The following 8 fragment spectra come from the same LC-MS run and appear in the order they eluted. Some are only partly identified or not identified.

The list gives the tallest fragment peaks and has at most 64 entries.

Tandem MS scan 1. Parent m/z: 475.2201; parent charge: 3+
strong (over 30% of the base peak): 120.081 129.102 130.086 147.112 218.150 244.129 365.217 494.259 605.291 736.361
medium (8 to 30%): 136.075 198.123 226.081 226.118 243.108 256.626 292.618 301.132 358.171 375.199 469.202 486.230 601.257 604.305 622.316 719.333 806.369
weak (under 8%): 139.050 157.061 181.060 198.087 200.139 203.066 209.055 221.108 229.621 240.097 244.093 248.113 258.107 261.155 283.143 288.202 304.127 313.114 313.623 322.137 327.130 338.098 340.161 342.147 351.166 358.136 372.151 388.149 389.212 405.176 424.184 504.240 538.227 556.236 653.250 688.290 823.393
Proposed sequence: N[+0.9840]KNQDSNQEFAK 50%; alternatively NKN[+0.9840]QDSNQEFAK 50%
Too few site-determining ions to place the modification firmly.
What each peak is (best match):
120.081  imm. F
129.102  y(1)-H2O
130.086  y(1)-NH3
147.112  y(1)
200.139  y(2)-H2O
203.066  int DS
218.150  y(2)
226.118  b(2)-H2O
240.097  int QE-H2O
243.108  int NQ
244.093  int QD
244.129  b(2)
258.107  int QE
292.618  b(5)-NH3++
301.132  b(5)++
340.161  b(3)-H2O
358.136  int NQD
358.171  b(3)
365.217  y(3)
372.151  int NQE
405.176  int QEF
469.202  b(4)-NH3
486.230  b(4)
494.259  y(4)
601.257  b(5)
604.305  y(5)-H2O
605.291  y(5)-NH3
622.316  y(5)
688.290  b(6)
719.333  y(6)-NH3
736.361  y(6)
806.369  y(7)-NH3
823.393  y(7)

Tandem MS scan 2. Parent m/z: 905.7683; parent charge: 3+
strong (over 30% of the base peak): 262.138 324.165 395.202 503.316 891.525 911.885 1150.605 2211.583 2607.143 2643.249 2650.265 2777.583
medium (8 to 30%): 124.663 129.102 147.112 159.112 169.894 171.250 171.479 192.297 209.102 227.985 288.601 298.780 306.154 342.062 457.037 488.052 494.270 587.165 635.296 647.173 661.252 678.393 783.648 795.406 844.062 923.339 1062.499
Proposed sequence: SVHAVHSHADGTSYDEEPYKIKDK via the M+2 peak 90%
What each peak is:
129.102  y(1)-H2O
147.112  y(1)
159.112  a(2)
262.138  y(2)
306.154  b(3)-H2O
324.165  b(3)
395.202  b(4)
494.270  b(5)
503.316  y(4)
891.525  y(7)
911.885  b(17)++

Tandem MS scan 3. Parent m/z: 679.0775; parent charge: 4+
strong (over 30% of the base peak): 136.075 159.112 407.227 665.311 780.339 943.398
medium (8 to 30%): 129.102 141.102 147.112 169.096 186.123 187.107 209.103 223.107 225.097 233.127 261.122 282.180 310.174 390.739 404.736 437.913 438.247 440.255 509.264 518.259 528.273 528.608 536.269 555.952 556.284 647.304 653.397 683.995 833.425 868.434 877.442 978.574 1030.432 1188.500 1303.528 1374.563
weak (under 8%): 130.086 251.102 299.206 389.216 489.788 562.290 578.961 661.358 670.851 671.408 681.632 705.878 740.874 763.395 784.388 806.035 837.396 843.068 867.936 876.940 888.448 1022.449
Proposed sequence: SVIK[+57.0215]SVHAVHSHADGTSYDEEPYK 70%
What each peak is:
129.102  y(1)-H2O
130.086  y(1)-NH3
136.075  imm. Y
147.112  y(1)
159.112  a(2)
169.096  b(2)-H2O
187.107  b(2)
209.103  int HA
223.107  int SY-CO
225.097  int HS
233.127  int PY-CO
251.102  int SY
261.122  int PY
282.180  b(3)-H2O
299.206  int IK[+57.0215]
310.174  y(2)
389.216  y(3)-H2O
404.736  b(7)++
407.227  y(3)
440.255  b(8)++
489.788  b(9)++
509.264  b(14)+++
518.259  y(4)-H2O
528.273  b(15)+++
528.608  b(15)+++ isotope
536.269  y(4)
647.304  y(5)-H2O
653.397  b(6)-H2O
661.358  b(12)-H2O++
665.311  y(5)
671.408  b(6)
681.632  y(18)+++
705.878  b(13)++
763.395  b(14)++
780.339  y(6)
833.425  b(16)-H2O++
843.068  y(22)+++
876.940  b(17)-H2O++
943.398  y(7)
978.574  b(9)
1030.432  y(8)
1188.500  y(10)
1303.528  y(11)
1374.563  y(12)

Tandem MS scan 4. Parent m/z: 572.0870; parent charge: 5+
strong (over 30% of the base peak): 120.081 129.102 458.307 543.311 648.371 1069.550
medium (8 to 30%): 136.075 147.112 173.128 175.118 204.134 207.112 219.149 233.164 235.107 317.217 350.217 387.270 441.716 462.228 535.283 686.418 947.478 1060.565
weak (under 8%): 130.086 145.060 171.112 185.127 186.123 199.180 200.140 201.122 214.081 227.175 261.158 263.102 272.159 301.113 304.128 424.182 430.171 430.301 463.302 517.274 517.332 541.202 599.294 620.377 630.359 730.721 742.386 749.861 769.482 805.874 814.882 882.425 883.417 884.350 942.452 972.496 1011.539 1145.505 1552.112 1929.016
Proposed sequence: KASFTLIGSSSFEEYHPPNDESLLGK via the M+3 peak 90%
What each peak is:
120.081  imm. F
129.102  y(1)-H2O
130.086  y(1)-NH3
136.075  imm. Y
147.112  y(1)
186.123  y(2)-H2O
200.140  b(2)
204.134  y(2)
317.217  y(3)
424.182  int PPND
430.171  int EYH
430.301  y(4)
517.274  b(5)-H2O
517.332  y(5)
535.283  b(5)
620.377  a(6)
630.359  b(6)-H2O
648.371  b(6)
749.861  y(13)++
805.874  y(14)-NH3++
972.496  y(9)
1069.550  y(10)

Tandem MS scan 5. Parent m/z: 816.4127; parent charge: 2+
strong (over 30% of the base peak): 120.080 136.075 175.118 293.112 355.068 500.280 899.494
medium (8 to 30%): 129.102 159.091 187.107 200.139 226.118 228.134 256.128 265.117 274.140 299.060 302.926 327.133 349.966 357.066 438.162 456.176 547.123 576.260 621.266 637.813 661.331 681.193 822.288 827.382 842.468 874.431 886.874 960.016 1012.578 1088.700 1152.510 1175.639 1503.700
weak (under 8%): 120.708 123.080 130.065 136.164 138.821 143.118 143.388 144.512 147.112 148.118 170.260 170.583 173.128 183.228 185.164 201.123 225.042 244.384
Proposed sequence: EYYYLGTQLPIDR via the M+1 peak 99%
What each peak is:
136.075  imm. Y
175.118  y(1)
265.117  a(2)
293.112  b(2)
327.133  int YY
438.162  b(3)-H2O
456.176  b(3)
500.280  y(4)
842.468  y(7)
899.494  y(8)
1012.578  y(9)
1175.639  y(10)

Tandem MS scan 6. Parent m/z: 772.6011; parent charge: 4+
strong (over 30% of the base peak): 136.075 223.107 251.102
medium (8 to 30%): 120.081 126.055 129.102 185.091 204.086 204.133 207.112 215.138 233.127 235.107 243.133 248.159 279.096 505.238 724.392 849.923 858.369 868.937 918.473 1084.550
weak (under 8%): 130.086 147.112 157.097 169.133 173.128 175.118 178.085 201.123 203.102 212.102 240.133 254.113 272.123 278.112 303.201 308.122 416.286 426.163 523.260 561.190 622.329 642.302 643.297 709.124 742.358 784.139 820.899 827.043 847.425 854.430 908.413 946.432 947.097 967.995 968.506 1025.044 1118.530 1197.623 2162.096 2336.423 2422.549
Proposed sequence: SYGGPFTNNEKPVQAAC[+57.0215]M[+15.9949]FLDTHWDGK via the M+1 peak 85%
What each peak is:
120.081  imm. F
129.102  y(1)-H2O
130.086  y(1)-NH3
136.075  imm. Y
147.112  y(1)
204.133  y(2)
212.102  int GGP
223.107  a(2)
251.102  b(2)
278.112  int YGG
308.122  b(3)
505.238  y(4)
642.302  y(5)
858.369  y(7)
946.432  y(16)++
1118.530  y(9)

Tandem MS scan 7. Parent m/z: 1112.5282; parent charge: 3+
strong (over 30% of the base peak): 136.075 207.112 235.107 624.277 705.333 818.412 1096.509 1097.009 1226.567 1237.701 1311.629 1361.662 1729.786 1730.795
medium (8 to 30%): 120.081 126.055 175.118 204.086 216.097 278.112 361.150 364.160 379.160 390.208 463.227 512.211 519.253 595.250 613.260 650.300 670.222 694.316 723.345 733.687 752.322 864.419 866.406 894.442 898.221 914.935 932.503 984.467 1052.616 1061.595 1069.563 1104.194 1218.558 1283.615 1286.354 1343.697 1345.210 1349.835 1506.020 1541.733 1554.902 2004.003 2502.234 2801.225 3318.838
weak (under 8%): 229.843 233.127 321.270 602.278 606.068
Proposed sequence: SFYNTVGIPYPEHVGMSEEQHLLWETNR via the M+2 peak 99%
What each peak is:
120.081  imm. F
136.075  imm. Y
175.118  y(1)
207.112  a(2)
216.097  int NT
235.107  b(2)
278.112  int YN
361.150  int YNT-H2O
364.160  int PEH
379.160  int YNT
390.208  y(3)
463.227  int PEHV
512.211  b(4)
519.253  y(4)
595.250  b(5)-H2O
613.260  b(5)
624.277  int PYPEH
694.316  b(6)-H2O
705.333  y(5)
723.345  int PYPEHV
752.322  b(7)-NH3
818.412  y(6)
864.419  b(8)-H2O
914.935  y(15)++
1096.509  y(18)++
1097.009  y(18)++ isotope
1226.567  y(20)++
1311.629  y(22)++
1541.733  y(12)
1729.786  y(14)
1730.795  y(14) isotope

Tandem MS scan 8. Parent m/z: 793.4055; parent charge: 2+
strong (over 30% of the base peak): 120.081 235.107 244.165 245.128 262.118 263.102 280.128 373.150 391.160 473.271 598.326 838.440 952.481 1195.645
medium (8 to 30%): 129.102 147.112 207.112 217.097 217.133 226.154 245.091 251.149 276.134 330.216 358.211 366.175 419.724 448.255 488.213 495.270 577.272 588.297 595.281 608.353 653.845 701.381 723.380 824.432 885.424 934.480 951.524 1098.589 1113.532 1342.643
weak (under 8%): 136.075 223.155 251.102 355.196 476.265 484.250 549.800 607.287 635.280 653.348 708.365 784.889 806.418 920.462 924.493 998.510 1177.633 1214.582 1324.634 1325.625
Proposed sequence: [+27.9949]-SFQPFIHLDTQPK 50%; alternatively S[+27.9949]FQPFIHLDTQPK 30%
Too few site-determining ions to place the modification firmly.
What each peak is (best match):
120.081  imm. F
129.102  y(1)-H2O
147.112  y(1)
217.133  int PF-CO
223.155  int IH-CO
226.154  y(2)-H2O
235.107  a(2)
244.165  y(2)
245.091  b(2)-H2O
245.128  int PF
251.149  int IH
263.102  b(2)
276.134  int FQ
355.196  y(3)-NH3
358.211  int PFI
366.175  int HLD
373.150  b(3)-H2O
391.160  b(3)
419.724  y(7)++
473.271  y(4)
476.265  y(8)++
488.213  b(4)
495.270  int PFIH
549.800  y(9)++
588.297  y(5)
598.326  y(10)++
607.287  a(5)
608.353  int PFIHL
635.280  b(5)
653.348  y(11)-H2O++
653.845  y(11)-NH3++
701.381  y(6)
723.380  int PFIHLD
784.889  precursor-NH3++
838.440  y(7)
885.424  b(7)
951.524  y(8)
998.510  b(8)
1098.589  y(9)
1113.532  b(9)
1177.633  y(10)-H2O
1195.645  y(10)
1214.582  b(10)
1324.634  b(11)-H2O
1342.643  b(11)

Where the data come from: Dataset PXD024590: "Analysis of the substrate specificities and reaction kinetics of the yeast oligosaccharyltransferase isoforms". Sample organism: Saccharomyces cerevisiae. The study compares the two isoforms of the yeast oligosaccharyltransferase complex, containing either Ost3p or Ost6p, purified from engineered strains that express only one isoform. Mass spectrometry of the purified complexes measured glycosylation site occupancy (after EndoH treatment) and site-specific glycan profiles on the complex glycoproteins Stt3p, Wbp1p and Ost1p. Kinetic assays with synthetic peptides and lipid-linked oligosaccharides were done separately by UPLC. Sample details: strain: BY4742 derivative; material: purified oligosaccharyltransferase complex; genotype: OST3 complex only (ost6 deletion, OST3 overexpression, OST4-1D4 tag); extract: tryptic peptides, EndoH deglycosylated. Protein digestion was performed with trypsin. Setup: Q Exactive, HCD.